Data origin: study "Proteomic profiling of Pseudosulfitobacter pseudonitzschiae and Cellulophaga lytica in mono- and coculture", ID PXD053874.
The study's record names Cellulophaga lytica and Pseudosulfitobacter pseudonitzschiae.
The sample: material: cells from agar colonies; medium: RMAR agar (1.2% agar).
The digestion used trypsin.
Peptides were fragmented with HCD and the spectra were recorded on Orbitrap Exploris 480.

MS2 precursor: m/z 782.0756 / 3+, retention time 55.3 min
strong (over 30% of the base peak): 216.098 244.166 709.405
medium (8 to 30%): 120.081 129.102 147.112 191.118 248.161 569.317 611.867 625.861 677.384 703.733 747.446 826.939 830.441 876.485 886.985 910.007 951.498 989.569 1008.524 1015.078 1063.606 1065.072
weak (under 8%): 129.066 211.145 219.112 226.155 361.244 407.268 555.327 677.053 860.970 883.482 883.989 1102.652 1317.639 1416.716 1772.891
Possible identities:
1) TNLNELVNLLRDNLSEFDPK: probable
Molecular formula: C102H166N28O35; Calculated monoisotopic mass: 2343.2070 Da; Backbone bonds with an ion: 7 of 19; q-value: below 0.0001; Protein match: UDP-glucose 4-epimerase (Celly_2640, F0R9W2); Species: Cellulophaga lytica; Observed mass: 2343.205 Da
Annotation: 244.166 = y2; 216.098 = b2; 1008.524 = y17++; 1065.072 = y18++; 120.081 = imm F; 830.441 = y14++; 886.985 = y15++; 129.102 = y1-H2O; 147.112 = y1; 951.498 = y16++; 226.155 = y2-H2O